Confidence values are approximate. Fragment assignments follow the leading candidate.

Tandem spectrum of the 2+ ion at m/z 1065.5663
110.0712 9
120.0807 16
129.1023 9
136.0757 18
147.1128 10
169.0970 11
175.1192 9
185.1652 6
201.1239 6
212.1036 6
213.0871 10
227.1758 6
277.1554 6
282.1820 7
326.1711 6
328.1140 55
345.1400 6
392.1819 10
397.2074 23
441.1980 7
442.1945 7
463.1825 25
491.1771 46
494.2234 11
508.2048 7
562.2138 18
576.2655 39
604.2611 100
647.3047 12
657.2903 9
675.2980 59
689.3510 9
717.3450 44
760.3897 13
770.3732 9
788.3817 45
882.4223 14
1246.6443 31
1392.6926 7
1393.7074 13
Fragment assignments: 120.0807: Imm-F, 129.1023: y1-H2O, 147.1128: y1, 1246.6443: y11, 1393.7074: y12
Call: GGLPALDLFPTQDLQAAFQK
Estimated confidence: low
Runners-up: none close

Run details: The peptides come from proteins digested with trypsin. The spectra come from Orbitrap Exploris 480, and fragmentation was by HCD.